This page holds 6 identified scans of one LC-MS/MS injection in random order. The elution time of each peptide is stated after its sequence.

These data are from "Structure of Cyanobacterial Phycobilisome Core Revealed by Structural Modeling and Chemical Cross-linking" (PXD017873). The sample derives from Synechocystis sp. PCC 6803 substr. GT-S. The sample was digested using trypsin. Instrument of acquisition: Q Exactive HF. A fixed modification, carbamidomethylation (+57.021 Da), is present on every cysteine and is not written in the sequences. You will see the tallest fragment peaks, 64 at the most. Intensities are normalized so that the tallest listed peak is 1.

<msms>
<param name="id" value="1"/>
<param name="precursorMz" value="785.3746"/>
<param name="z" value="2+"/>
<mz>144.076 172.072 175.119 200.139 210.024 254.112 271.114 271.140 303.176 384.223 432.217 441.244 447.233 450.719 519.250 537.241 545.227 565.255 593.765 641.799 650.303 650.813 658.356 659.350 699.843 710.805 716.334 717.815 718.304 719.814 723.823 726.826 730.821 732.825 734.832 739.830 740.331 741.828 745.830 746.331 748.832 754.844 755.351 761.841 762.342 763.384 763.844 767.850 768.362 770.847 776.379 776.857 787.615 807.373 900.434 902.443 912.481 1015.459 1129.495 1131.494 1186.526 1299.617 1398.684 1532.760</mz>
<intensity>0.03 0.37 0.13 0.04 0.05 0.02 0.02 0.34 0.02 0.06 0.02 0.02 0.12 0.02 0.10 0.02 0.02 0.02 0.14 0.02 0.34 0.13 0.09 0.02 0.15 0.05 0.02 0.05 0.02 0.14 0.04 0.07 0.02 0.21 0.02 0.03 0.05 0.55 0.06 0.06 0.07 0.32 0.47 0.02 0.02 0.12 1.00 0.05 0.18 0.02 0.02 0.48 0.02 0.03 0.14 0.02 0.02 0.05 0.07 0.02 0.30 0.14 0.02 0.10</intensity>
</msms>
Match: (carb)-QVLGNDHLMSQER [0.90]
Fragment matches:
776.86	precursor-NH3^2
172.07	b1
271.14	b2
1186.53	y10
699.84	y12^2
593.77	y10^2
900.43	y7
1299.62	y11
175.12	y1
763.38	y6
519.25	y4
1129.50	y9
384.22	b3
1015.46	y8
144.08	a1
807.37	b7
1398.68	y12
565.26	y9^2
776.38	precursor-H2O^2
432.22	y3
450.72	y7^2
641.80	y11-NH3^2
254.11	b2-NH3
902.44	b8-H2O
441.24	b4
tR = 44.5 min

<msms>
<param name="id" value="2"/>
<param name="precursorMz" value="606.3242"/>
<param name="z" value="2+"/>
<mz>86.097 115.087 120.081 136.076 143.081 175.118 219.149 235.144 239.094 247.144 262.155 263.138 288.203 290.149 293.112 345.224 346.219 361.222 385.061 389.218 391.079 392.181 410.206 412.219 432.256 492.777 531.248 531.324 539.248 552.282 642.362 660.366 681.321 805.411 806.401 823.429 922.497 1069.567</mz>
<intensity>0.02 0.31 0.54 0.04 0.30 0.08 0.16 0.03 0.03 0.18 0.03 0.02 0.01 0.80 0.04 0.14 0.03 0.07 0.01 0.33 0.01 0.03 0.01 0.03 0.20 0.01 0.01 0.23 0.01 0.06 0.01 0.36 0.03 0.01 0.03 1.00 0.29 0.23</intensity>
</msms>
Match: (carb)-VFVYEVSGLR [0.90]
Fragment matches:
823.43	y7
290.15	b2
120.08	immonium F
660.37	y6
389.22	b3
115.09	a1
143.08	b1
922.50	y8
531.32	y5
1069.57	y9
432.26	y4
247.14	internal FV
219.15	internal FV-CO
345.22	y3
175.12	y1
361.22	a3
552.28	b4
293.11	internal YE
136.08	immonium Y
392.18	internal VYE
262.16	a2
681.32	b5
235.14	internal VY-CO
412.22	y7^2
806.40	y7-NH3
263.14	internal VY
86.10	immonium L/I
642.36	y6-H2O
539.25	internal FVYE
288.20	y2
410.21	internal FVY
tR = 77.4 min

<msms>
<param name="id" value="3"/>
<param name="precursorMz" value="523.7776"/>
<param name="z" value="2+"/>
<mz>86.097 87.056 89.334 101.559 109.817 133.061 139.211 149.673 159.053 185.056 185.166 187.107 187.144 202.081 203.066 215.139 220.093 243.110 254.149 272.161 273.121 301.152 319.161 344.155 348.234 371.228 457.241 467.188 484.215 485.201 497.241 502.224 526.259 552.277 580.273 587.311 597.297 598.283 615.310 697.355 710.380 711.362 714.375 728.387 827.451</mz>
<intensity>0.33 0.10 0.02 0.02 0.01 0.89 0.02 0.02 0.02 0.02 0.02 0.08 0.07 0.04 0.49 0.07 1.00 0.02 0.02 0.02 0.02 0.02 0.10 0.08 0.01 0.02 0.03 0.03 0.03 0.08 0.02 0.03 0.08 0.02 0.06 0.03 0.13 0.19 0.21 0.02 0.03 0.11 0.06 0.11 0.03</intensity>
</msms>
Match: ITGNASAIVSN [0.99]
Fragment matches:
220.09	y2
133.06	y1
203.07	y2-NH3
86.10	immonium L/I
615.31	b7
598.28	b7-NH3
597.30	b7-H2O
711.36	b8-NH3
728.39	b8
319.16	y3
87.06	immonium N
526.26	b6-H2O
187.11	internal VS
344.16	internal TGNA
215.14	b2
187.14	a2
202.08	y2-H2O
710.38	b8-H2O
457.24	b5
587.31	a7
272.16	b3
273.12	internal TGN
243.11	internal GNA
371.23	internal SAIV
301.15	y3-H2O
254.15	b3-H2O
tR = 33.7 min

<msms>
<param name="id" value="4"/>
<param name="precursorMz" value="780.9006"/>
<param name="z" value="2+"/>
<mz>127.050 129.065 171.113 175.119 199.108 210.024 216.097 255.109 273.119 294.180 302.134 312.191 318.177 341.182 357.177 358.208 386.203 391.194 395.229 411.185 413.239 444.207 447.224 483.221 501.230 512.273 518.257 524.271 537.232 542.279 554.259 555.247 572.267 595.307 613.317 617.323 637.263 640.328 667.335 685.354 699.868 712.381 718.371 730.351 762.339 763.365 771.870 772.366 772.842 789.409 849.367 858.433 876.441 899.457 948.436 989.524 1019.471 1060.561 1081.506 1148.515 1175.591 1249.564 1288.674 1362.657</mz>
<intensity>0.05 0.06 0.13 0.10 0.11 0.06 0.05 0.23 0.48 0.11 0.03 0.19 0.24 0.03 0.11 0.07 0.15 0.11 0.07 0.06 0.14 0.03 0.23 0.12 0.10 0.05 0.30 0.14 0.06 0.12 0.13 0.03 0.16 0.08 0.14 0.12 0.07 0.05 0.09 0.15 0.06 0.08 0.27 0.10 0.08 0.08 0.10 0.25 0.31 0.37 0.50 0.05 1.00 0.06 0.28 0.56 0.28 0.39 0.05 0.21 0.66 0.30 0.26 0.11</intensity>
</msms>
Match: GSQLDALSATVAEGNK [0.90]
Fragment matches:
876.44	y9
1175.59	y12
989.52	y10
273.12	b3
1060.56	y11
789.41	y8
518.26	y5
718.37	y7
1288.67	y13
318.18	y3
447.22	y4
255.11	b3-H2O
572.27	b6
685.35	b7
386.20	b4
413.24	internal LDAL
171.11	internal VA
554.26	b6-H2O
617.32	y6
483.22	b5-H2O
357.18	internal QLD
501.23	b5
667.34	b7-H2O
358.21	a4
699.87	y14-H2O^2
216.10	internal SQ
127.05	b2-H2O
858.43	y9-H2O
444.21	internal SQLD
tR = 48.6 min

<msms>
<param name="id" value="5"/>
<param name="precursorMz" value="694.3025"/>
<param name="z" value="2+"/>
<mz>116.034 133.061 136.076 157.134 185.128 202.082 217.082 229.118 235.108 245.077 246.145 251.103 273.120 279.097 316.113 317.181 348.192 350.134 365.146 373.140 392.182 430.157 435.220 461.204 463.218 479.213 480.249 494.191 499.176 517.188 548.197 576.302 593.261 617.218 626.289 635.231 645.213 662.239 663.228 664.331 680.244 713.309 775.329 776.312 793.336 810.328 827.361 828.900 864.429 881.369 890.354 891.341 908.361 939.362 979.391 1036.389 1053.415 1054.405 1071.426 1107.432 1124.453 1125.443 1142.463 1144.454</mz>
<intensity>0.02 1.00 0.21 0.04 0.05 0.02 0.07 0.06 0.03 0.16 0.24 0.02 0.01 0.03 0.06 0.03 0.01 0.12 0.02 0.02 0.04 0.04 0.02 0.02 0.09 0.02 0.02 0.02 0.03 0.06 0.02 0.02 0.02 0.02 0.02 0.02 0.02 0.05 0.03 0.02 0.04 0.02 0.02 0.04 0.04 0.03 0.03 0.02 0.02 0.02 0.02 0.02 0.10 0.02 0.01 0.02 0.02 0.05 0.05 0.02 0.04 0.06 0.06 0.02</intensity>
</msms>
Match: DEANSYLDYAIN [0.99]
Fragment matches:
133.06	y1
246.15	y2
136.08	immonium Y
245.08	b2
350.13	internal DYA
908.36	b8
463.22	y4-NH3
217.08	a2
1125.44	b10-NH3
316.11	b3
1142.46	b10
229.12	y2-NH3
517.19	b5
185.13	internal AI
1054.41	b9-NH3
662.24	b6-H2O
1071.43	b9
1124.45	b10-H2O
776.31	b7-NH3
430.16	b4
157.13	internal AI-CO
793.34	b7
392.18	internal YLD
279.10	internal DY
663.23	b6-NH3
235.11	internal YA
499.18	b5-H2O
317.18	y3
202.08	internal NS
116.03	y1-NH3
891.34	b8-NH3
890.35	b8-H2O
1053.42	b9-H2O
251.10	internal SY
775.33	b7-H2O
479.21	internal SYLD
365.15	internal NSY
480.25	y4
273.12	internal ANS
348.19	internal YAI
tR = 59.4 min

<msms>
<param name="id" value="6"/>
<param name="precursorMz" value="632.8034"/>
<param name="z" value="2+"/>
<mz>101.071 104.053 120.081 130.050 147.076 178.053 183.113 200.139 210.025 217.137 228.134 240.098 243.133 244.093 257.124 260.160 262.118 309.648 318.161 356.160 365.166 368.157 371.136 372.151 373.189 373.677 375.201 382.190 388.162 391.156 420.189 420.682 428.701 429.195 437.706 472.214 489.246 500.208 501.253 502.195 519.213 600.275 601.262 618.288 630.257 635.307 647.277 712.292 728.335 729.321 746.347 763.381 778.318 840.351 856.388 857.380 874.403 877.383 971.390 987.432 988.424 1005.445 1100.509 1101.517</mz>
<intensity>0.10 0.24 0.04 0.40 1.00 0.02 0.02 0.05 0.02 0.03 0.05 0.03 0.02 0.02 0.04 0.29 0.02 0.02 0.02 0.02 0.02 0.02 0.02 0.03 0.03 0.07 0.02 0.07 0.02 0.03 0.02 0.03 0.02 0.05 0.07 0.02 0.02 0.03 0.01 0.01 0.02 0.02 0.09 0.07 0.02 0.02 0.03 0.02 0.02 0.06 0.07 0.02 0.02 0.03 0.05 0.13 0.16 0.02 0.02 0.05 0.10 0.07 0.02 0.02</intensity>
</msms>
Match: QVFNEQQMIQ [0.99]
Fragment matches:
147.08	y1
130.05	y1-NH3
260.16	y2
104.05	immonium M
874.40	b7
857.38	b7-NH3
988.42	b8-NH3
101.07	a1
601.26	b5-NH3
1005.45	b8
746.35	b6
618.29	b5
729.32	b6-NH3
856.39	b7-H2O
228.13	b2
200.14	a2
987.43	b8-H2O
120.08	immonium F
257.12	internal QQ
373.19	y3-H2O
372.15	internal NEQ
500.21	internal NEQQ
489.25	b4
472.21	b4-NH3
262.12	internal FN
600.28	b5-H2O
1101.52	b9-H2O M+1
388.16	internal QQM
243.13	y2-NH3
728.34	b6-H2O
375.20	b3
244.09	internal NE
1100.51	b9-H2O
tR = 49.7 min